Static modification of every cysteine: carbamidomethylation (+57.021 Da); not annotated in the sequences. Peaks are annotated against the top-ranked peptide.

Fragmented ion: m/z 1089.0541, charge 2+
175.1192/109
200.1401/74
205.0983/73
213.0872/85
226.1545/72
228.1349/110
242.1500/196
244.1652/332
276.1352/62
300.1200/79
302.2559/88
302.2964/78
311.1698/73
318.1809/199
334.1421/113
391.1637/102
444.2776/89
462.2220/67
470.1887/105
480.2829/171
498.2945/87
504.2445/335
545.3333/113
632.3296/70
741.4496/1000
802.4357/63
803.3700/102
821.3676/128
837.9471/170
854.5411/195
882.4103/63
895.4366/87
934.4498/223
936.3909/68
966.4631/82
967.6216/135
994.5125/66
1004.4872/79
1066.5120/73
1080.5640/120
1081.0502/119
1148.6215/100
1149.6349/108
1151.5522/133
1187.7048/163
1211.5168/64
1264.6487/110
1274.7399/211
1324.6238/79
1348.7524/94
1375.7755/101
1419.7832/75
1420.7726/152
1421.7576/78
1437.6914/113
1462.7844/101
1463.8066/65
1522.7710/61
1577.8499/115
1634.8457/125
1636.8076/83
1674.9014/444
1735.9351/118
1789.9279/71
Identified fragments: 462.2220 = y(4) | 632.3296 = y(6) | 802.4357 = y(8) | 1004.4872 = y(10) | 1151.5522 = y(11) | 1264.6487 = y(12) | 1636.8076 = y(16) | 242.1500 = b(2) | 200.1401 = y(2)-H2O | 895.4366 = b(9)-H2O
Peptide: IQLDADTGVLFSDVAGIDEAK, probability 90%
Elemental formula: C95H153N23O35; Calculated mass: 2176.0899 Da; Intensity explained: 11%; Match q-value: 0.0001; Protein's organism: Ectocarpus siliculosus; Precursor neutral mass: 2176.094 Da

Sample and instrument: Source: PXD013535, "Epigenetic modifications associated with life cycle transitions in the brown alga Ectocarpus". Biological source: Ectocarpus siliculosus. The sample: strain: Ec32; material: histones from isolated nuclei; extract: acid-extracted histones, SDS-PAGE gel band, protease digest. The peptides come from proteins digested with trypsin. MS/MS on Q Exactive HF-X, fragmentation by HCD.